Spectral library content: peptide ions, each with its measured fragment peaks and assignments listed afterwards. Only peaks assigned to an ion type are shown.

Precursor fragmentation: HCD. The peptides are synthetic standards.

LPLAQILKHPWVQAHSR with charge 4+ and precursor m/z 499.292
183.149 10.2 a(2)
211.144 8.2 b(2)
327.507 4.6 y(8)+++
373.193 4.2 y(9)+++
399.209 3.7 y(3)
446.757 2.2 y(15)++++
470.247 4.3 y(4)
471.021 100.0 y(16)++++
471.271 97.4 y(16)++++ isotope
490.757 24.4 y(8)++
495.039 2.6 precursor-NH3++++
507.827 2.3 b(9)++
523.323 2.0 b(5)
533.967 3.4 y(13)+++
557.646 16.9 y(14)+++
559.284 3.6 y(9)++
595.341 30.2 y(15)+++
598.306 5.3 y(5)
623.333 2.1 y(10)++
627.692 56.7 y(16)+++
636.411 2.1 b(6)
679.876 4.2 y(11)++
697.374 4.3 y(6)
736.419 4.7 y(12)++
800.448 2.1 y(13)++
800.952 2.4 y(13)++ isotope
835.966 5.5 y(14)++
980.504 1.8 y(8)
Certainty: 99%

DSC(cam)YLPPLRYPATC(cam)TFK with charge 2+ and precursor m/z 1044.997
129.102 12.8 y(1)-H2O
133.043 5.8 Imm-C(cam)
147.112 13.3 y(1)
294.180 13.7 y(2)
345.086 10.0 b(3)-H2O
363.096 28.1 b(3)
395.227 10.3 y(3)
498.163 6.7 a(4)
526.159 30.1 b(4)
555.255 7.5 y(4)
611.248 15.0 a(5)
639.244 18.5 b(5)
656.310 6.6 y(5)
725.878 63.7 y(12)++
782.422 8.5 y(13)++
824.395 10.3 y(7)
943.967 7.3 y(15)++
1035.990 36.7 precursor-H2O++
1036.478 37.2 precursor-NH3++
1102.527 5.7 b(9)
1143.551 5.8 y(9)
1265.598 8.3 b(10)
1353.691 12.1 y(11)
1432.727 7.2 y(12)-H2O
1450.748 100.0 y(12)
1694.760 4.9 b(14)
Certainty: 99%

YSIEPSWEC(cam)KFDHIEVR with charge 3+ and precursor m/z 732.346
120.081 5.3 Imm-F
136.076 18.9 Imm-Y
175.119 4.3 y(1)
201.123 3.4 SI internal
215.139 4.3 IE-CO internal
223.107 7.3 a(2)
243.134 5.3 IE internal
251.103 11.4 b(2)
274.187 3.7 y(2)
346.177 14.4 b(3)-H2O
364.187 3.6 b(3)
465.236 4.4 a(4)
493.231 10.1 b(4)
648.985 7.0 y(15)+++
649.313 9.1 y(15)+++ isotope
666.826 3.8 y(10)++
803.381 4.7 y(12)++
851.906 100.0 y(13)++
907.421 10.6 y(14)-H2O++
916.426 19.2 y(14)++
972.969 23.5 y(15)++
1016.490 11.8 y(16)++
Certainty: 99%

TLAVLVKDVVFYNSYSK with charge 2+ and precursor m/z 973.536
129.102 32.2 y(1)-H2O
215.139 16.2 b(2)
234.145 33.5 y(2)
286.177 46.9 b(3)
385.247 66.1 b(4)
397.206 19.1 y(3)
480.322 18.7 b(5)-H2O
498.328 71.0 b(5)
579.388 31.4 b(6)-H2O
597.403 40.8 b(6)
598.292 26.3 y(5)
761.352 36.2 y(6)
781.425 29.9 y(13)++
830.957 37.3 y(14)++
866.471 47.7 y(15)++
908.423 54.4 y(7)
939.598 30.0 b(9)
1007.493 46.7 y(8)
1038.658 48.7 b(10)
1106.545 19.6 y(9)
1107.556 19.9 y(9) isotope
1221.595 87.4 y(10)
1349.665 100.0 y(11)
1448.759 63.9 y(12)
1561.836 26.6 y(13)
Certainty: 99%

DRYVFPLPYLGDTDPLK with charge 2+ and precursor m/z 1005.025
129.102 4.9 y(1)-H2O
147.112 10.5 y(1)
357.249 100.0 y(3)
472.280 5.0 y(4)
517.236 3.3 b(4)-NH3
534.268 9.3 b(4)
573.322 39.8 y(5)
681.337 14.2 b(5)
745.379 7.1 y(7)
875.433 6.4 b(15)++
891.474 31.2 b(7)
931.976 3.3 b(16)++
947.509 62.2 y(16)++
996.010 53.9 precursor-H2O++
996.512 77.0 precursor-NH3++
1118.584 21.1 y(10)
1151.585 9.2 b(9)
1264.664 6.6 b(10)
1328.724 11.9 y(12)
1436.712 31.4 b(12)
1475.780 6.2 y(13)
1537.781 3.6 b(13)
1652.790 73.6 b(14)
1737.878 3.5 y(15)
1862.940 6.4 b(16)
Certainty: 99%